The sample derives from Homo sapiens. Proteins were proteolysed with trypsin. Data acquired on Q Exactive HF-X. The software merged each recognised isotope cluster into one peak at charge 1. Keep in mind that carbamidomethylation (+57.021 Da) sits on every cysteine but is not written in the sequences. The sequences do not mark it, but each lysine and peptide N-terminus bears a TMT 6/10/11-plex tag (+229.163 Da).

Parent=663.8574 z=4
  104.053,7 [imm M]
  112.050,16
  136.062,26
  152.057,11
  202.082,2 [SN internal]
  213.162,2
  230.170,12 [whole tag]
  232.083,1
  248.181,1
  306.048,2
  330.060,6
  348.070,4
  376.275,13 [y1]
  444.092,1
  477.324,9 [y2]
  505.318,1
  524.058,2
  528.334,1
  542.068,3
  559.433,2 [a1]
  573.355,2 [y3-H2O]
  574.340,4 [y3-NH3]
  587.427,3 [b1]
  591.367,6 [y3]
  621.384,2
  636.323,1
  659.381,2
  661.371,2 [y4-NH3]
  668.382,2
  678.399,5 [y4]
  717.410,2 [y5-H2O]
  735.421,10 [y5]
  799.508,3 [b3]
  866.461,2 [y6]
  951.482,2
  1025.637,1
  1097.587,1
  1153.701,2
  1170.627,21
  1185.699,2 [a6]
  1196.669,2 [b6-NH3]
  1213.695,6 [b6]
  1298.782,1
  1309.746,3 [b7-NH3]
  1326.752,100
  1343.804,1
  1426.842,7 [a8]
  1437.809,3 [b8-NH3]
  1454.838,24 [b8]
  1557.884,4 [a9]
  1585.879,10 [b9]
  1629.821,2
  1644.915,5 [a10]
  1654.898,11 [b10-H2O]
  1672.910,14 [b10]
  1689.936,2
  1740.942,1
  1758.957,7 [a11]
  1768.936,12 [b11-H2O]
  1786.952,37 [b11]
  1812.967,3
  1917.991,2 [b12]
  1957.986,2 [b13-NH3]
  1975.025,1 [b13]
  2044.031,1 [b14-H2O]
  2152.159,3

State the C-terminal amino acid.
Lysine [K].

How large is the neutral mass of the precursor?
Applying (m/z − 1.00728) × 4 yields 2651.400 Da.

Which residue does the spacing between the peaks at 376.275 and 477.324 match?
They sit 101.049 apart, and that matches threonine (T) (residue mass 101.048).

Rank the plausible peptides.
{"KPDREEIQMSNMGSNTK": 0.99}